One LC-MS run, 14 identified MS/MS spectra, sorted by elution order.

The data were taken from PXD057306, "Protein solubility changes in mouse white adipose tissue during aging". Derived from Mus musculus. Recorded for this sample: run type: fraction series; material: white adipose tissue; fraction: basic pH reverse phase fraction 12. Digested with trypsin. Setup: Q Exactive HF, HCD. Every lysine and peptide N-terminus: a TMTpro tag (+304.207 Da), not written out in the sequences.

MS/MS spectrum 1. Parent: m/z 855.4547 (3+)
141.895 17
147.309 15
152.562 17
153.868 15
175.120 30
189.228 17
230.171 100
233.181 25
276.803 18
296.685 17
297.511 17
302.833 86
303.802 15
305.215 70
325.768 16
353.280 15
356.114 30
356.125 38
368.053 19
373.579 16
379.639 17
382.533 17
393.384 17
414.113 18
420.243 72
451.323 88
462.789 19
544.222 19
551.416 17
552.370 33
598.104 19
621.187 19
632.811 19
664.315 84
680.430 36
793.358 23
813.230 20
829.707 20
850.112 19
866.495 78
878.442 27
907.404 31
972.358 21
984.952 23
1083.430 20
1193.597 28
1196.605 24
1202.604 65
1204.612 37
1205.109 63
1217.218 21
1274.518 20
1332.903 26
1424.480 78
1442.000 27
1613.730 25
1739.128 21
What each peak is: 305.22: intact tag; 420.24: b1; 451.32: y1; 552.37: y2; 664.32: b3; 680.43: y3; 793.36: b4; 866.50: y5; 878.44: b11²⁺; 907.40: b5
Peptide candidates:
#1 DEDENSTGNKGEQTK [99%]
Error: +9.3 ppm
Share of listed intensity explained: 30%
Measured neutral mass: 2563.342 Da

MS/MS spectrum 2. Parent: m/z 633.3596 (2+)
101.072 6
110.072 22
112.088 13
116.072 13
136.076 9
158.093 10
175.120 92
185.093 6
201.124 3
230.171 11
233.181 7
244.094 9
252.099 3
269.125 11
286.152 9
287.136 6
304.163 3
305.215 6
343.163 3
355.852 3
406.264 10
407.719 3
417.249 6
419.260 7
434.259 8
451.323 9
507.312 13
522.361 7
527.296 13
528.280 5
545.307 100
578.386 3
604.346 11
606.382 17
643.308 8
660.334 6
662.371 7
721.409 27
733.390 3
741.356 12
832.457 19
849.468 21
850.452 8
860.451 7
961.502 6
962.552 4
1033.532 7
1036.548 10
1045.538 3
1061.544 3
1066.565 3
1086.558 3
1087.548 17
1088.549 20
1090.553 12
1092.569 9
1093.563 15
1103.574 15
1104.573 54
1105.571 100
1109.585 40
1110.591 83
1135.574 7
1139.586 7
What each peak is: 101.07: Imm-Q; 112.09: Imm-R-NH3; 158.09: y1-NH3; 175.12: y1; 286.15: y2-H2O; 287.14: y2-NH3; 304.16: y2; 305.22: intact tag; 343.16: int VDQ; 406.26: b1; 417.25: y3; 507.31: b2; 527.30: y4-H2O; 528.28: y4-NH3; 545.31: y4; 578.39: a3; 606.38: b3; 643.31: y5-NH3; 660.33: y5; 721.41: b4; 849.47: b5; 860.45: y7; 962.55: b6
Peptide candidates:
#1 TTVDQIER [99%]
Error: +7.8 ppm
Share of listed intensity explained: 39%
Measured neutral mass: 1264.705 Da

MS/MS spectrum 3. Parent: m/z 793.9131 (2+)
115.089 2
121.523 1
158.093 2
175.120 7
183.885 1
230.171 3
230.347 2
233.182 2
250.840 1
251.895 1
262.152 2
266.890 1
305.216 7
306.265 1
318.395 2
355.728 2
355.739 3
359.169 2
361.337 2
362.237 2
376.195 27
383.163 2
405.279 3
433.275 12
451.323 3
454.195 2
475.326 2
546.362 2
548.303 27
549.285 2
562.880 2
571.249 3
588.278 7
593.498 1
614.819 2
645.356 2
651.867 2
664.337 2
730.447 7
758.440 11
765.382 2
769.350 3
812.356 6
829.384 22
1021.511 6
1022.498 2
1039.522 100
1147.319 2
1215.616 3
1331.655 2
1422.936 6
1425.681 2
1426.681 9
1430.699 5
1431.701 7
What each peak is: 158.09: y1-NH3; 175.12: y1; 262.15: y2; 305.22: intact tag; 359.17: y3-NH3; 376.20: y3; 405.28: a1; 433.28: b1; 454.20: int PGSPD; 548.30: b2; 571.25: y5-NH3; 588.28: y5; 645.36: b3; 730.45: a4; 758.44: b4; 812.36: y8-NH3; 829.38: y8; 1021.51: y10-H2O; 1022.50: y10-NH3; 1039.52: y10
Peptide candidates:
#1 QDPIPGSPDNSR [99%]
Error: +6.0 ppm
Share of listed intensity explained: 75%
Measured neutral mass: 1585.812 Da

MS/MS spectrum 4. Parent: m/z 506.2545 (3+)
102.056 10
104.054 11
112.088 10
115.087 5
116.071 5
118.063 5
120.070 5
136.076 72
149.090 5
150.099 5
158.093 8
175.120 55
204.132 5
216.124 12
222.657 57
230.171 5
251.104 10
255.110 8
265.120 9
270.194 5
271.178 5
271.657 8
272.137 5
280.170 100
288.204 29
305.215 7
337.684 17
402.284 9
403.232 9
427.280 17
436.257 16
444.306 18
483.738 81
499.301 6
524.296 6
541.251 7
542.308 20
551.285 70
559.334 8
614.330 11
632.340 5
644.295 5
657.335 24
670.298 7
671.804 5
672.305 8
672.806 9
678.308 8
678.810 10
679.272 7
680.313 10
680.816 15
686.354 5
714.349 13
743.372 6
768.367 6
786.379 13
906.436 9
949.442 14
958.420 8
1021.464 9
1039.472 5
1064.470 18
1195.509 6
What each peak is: 102.06: Imm-E; 104.05: Imm-M; 112.09: Imm-R-NH3; 136.08: Imm-Y; 158.09: y1-NH3; 175.12: y1; 222.66: y3²⁺; 270.19: y2-H2O; 271.18: y2-NH3; 271.66: y4-NH3²⁺; 272.14: int DR; 280.17: y4²⁺; 288.20: y2; 305.22: intact tag; 337.68: y5²⁺; 427.28: y3-NH3; 436.26: b1; 444.31: y3; 483.74: y7²⁺; 541.25: y8²⁺; 542.31: y4-NH3; 551.29: b2; 559.33: y4; 657.34: y5-NH3; 686.35: a3; 714.35: b3; 786.38: y6-NH3; 949.44: y7-NH3; 958.42: b5; 1064.47: y8-NH3
Peptide candidates:
#1 MDYEDDRLR [99%]
Error: +6.9 ppm
Share of listed intensity explained: 75%
Measured neutral mass: 1515.742 Da

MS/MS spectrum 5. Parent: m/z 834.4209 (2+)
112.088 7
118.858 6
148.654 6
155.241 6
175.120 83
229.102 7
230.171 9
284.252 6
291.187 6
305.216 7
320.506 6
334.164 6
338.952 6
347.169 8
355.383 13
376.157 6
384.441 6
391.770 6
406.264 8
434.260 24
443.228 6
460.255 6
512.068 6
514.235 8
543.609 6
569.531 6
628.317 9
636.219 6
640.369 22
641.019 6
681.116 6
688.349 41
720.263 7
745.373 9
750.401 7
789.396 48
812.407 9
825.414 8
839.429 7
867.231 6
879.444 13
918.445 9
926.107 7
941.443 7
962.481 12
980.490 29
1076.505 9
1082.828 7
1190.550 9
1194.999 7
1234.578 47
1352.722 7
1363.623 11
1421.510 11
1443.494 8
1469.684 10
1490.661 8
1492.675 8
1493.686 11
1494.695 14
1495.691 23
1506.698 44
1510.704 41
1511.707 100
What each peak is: 112.09: Imm-R-NH3; 175.12: y1; 229.10: int PM; 305.22: intact tag; 347.17: y3; 406.26: a1; 434.26: b1; 443.23: y4-NH3; 460.26: y4; 514.24: int PMIGD; 688.35: y6; 750.40: b5; 789.40: y7; 825.41: p-H2O²⁺; 879.44: b6; 918.45: y8; 962.48: b7-H2O; 980.49: b7; 1076.51: y10; 1234.58: y12
Peptide candidates:
#1 EGTGTETPMIGDR [99%]
Error: +6.9 ppm
Share of listed intensity explained: 42%
Measured neutral mass: 1666.827 Da

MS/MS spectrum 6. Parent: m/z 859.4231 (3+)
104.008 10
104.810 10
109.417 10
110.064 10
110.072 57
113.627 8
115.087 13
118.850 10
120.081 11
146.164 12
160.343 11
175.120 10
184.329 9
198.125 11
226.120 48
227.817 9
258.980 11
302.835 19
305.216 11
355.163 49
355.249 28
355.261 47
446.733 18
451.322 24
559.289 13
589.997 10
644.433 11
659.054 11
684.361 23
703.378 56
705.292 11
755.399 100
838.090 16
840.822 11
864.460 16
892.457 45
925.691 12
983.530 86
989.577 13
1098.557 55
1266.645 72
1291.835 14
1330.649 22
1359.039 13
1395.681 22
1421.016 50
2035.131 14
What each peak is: 110.07: Imm-H; 175.12: y1; 305.22: intact tag; 355.16: int PQE; 446.73: b5²⁺; 559.29: b7²⁺; 684.36: b3; 755.40: b4; 838.09: p-CH4SO³⁺; 864.46: a5; 892.46: b5; 983.53: y9-CH4SO; 1330.65: y12
Peptide candidates:
#1 YSEAHPQEPADGQEVLQAM(ox)R [90%]
Error: +6.9 ppm
Share of listed intensity explained: 41%
Measured neutral mass: 2575.247 Da

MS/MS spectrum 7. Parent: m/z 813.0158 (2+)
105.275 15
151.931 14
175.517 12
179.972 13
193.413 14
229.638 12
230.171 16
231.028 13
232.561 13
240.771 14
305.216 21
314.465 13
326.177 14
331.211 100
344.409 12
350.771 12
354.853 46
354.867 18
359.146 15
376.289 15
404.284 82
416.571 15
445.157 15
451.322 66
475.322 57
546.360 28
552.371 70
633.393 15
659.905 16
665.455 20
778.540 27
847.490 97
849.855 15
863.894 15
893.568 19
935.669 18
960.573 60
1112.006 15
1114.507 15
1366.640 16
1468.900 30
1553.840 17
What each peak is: 305.22: intact tag; 376.29: a1; 404.28: b1; 451.32: y1; 475.32: b2; 546.36: b3; 552.37: y2; 633.39: b4; 665.46: y3; 778.54: y4; 847.49: b6; 893.57: y5; 960.57: b7
Peptide candidates:
#1 VAASVDLITK [99%]
Error: +7.0 ppm
Share of listed intensity explained: 51%
Measured neutral mass: 1624.017 Da

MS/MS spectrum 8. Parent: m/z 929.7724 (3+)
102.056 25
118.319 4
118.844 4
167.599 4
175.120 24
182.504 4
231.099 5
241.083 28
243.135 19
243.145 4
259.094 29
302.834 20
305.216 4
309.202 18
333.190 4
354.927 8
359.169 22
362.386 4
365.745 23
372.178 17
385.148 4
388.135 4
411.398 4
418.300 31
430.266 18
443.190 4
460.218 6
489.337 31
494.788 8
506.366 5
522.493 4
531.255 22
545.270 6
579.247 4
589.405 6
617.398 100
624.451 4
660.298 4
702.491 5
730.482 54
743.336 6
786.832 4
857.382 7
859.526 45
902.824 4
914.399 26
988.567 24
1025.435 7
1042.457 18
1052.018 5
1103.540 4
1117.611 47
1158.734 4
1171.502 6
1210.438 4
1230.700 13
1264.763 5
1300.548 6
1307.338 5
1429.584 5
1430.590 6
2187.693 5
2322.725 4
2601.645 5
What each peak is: 102.06: Imm-E; 175.12: y1; 231.10: int EE-CO; 241.08: int EE-H2O; 243.14: int LE; 259.09: int EE; 305.22: intact tag; 359.17: y3-H2O; 372.18: int LEE; 388.14: int EEE; 418.30: b1; 460.22: y4-CH4SO; 489.34: b2; 531.26: y5-CH4SO; 589.41: a3; 617.40: b3; 660.30: y6-CH4SO; 702.49: a4; 730.48: b4; 859.53: b5; 988.57: b6; 1117.61: b7; 1230.70: b8
Peptide candidates:
#1 IAQLEEELEEEQGNM(ox)EAM(ox)SDR [90%]
Error: +14.6 ppm
Share of listed intensity explained: 66%
Measured neutral mass: 2786.295 Da

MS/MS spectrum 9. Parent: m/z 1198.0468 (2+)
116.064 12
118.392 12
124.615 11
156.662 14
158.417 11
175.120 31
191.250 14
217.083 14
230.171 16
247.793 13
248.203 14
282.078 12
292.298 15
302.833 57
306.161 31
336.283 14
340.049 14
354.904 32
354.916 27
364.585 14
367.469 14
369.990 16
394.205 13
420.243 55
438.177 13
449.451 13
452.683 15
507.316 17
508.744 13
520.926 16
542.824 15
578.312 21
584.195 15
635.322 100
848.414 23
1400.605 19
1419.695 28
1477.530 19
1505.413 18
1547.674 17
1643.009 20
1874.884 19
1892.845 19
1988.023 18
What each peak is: 175.12: y1; 306.16: y2; 420.24: b1; 578.31: a3; 635.32: y5; 848.41: b5; 1400.61: y12; 1547.67: y13
Peptide candidates:
#1 DGEQNFSAEEFSDISEMR [90%]
Error: +7.7 ppm
Share of listed intensity explained: 32%
Measured neutral mass: 2394.079 Da

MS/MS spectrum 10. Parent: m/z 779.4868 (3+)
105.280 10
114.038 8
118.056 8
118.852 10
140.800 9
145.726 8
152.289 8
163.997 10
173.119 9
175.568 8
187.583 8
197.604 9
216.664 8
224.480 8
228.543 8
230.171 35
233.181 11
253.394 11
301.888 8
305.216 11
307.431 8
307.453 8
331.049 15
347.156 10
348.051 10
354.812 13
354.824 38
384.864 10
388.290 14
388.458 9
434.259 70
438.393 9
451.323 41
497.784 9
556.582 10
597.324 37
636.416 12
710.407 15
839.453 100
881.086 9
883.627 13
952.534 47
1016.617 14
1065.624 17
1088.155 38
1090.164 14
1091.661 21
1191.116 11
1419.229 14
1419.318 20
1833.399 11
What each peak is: 305.22: intact tag; 434.26: b1; 451.32: y1; 597.32: b2; 636.42: y6²⁺; 710.41: b3; 839.45: b4; 883.63: y2; 952.53: b5; 1065.62: b6
Peptide candidates:
#1 EYIEIITSSIKK [99%]
Error: +8.6 ppm
Share of listed intensity explained: 42%
Measured neutral mass: 2335.439 Da

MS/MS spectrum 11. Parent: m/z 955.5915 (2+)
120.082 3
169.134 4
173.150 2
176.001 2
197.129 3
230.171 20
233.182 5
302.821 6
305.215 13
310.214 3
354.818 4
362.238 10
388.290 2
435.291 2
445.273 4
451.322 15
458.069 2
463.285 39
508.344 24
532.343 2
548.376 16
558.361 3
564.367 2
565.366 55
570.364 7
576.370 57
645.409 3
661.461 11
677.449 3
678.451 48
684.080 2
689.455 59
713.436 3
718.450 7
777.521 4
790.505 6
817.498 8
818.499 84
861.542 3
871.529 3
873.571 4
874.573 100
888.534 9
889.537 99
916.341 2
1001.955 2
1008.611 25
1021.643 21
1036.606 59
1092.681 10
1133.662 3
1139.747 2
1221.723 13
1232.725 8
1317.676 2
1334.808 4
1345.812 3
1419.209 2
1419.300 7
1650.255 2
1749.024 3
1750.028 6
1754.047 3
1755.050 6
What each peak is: 120.08: Imm-F; 169.13: int PV-CO; 197.13: int PV; 305.22: intact tag; 310.21: int PVL; 362.24: b1; 435.29: a2; 445.27: b2-H2O; 451.32: y1; 463.29: b2; 508.34: y2; 548.38: a3; 558.36: b3-H2O; 565.37: y3; 576.37: b3; 661.46: a4; 678.45: y4; 689.46: b4; 777.52: y5; 790.51: a5; 818.50: b5; 861.54: a6; 871.53: b6-H2O; 874.57: y6; 889.54: b6; 1008.61: a7; 1021.64: y7; 1036.61: b7; 1092.68: y8; 1133.66: b8; 1221.72: y9; 1232.73: b9; 1334.81: y10; 1345.81: b10
Peptide candidates:
#1 GTLIEAFPVLGGK [99%]
Error: +7.9 ppm
Share of listed intensity explained: 86%
Measured neutral mass: 1909.168 Da

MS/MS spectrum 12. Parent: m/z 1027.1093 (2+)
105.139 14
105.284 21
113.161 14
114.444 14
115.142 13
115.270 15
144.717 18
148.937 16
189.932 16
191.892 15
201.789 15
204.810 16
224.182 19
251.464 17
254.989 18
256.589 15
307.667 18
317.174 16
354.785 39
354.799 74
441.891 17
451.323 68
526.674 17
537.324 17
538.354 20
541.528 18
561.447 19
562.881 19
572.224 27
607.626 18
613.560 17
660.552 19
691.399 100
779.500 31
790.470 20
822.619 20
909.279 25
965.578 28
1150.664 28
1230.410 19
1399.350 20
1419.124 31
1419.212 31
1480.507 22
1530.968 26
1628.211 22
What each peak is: 451.32: y1; 538.35: y2; 691.40: b4; 779.50: y4; 790.47: b5; 965.58: y5; 1150.66: y7
Peptide candidates:
#1 DSLAVLGQWIQSK [99%]
Error: +8.6 ppm
Share of listed intensity explained: 27%
Measured neutral mass: 2052.204 Da

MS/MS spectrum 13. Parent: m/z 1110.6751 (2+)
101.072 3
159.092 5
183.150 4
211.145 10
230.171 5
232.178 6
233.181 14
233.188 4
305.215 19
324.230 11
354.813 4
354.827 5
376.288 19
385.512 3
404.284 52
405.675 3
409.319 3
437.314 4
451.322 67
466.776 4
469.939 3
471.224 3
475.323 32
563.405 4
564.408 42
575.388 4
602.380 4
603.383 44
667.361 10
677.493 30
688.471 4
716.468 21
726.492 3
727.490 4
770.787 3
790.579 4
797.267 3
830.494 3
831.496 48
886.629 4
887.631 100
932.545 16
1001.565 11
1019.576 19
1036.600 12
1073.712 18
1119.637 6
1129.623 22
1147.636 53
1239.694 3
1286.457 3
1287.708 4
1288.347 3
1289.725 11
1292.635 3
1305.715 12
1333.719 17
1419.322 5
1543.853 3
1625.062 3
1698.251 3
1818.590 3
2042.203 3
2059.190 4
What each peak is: 101.07: Imm-Q; 159.09: Imm-W; 183.15: int PL-CO; 211.15: int PL; 305.22: intact tag; 324.23: int PLL; 376.29: a1; 404.28: b1; 437.31: int PLLL; 451.32: y1; 475.32: b2; 564.41: y2; 575.39: a3; 603.38: b3; 677.49: y3; 688.47: a4; 716.47: b4; 790.58: y4; 831.50: b5; 887.63: y5; 932.55: b6; 1001.57: b7-H2O; 1019.58: b7; 1073.71: y6; 1119.64: a8; 1129.62: b8-H2O; 1147.64: b8; 1305.72: a9; 1333.72: b9; 1543.85: b11
Peptide candidates:
#1 VAQLDTSQWPLLLK [99%]
Error: +8.2 ppm
Share of listed intensity explained: 82%
Measured neutral mass: 2219.336 Da

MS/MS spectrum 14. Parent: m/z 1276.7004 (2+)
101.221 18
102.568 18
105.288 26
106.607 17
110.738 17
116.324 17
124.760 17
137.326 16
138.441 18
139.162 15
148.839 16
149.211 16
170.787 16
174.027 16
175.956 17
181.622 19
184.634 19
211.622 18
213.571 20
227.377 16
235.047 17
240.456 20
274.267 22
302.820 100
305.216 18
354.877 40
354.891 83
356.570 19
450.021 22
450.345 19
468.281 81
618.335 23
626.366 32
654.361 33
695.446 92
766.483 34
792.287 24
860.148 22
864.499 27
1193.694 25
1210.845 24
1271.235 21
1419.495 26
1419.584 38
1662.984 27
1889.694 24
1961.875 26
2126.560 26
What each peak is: 305.22: intact tag; 468.28: b1; 626.37: a2; 654.36: b2; 695.45: y3; 766.48: y4; 864.50: b4
Peptide candidates:
#1 YWPLYGEDPITFAPFK [90%]
Error: +8.4 ppm
Share of listed intensity explained: 24%
Measured neutral mass: 2551.386 Da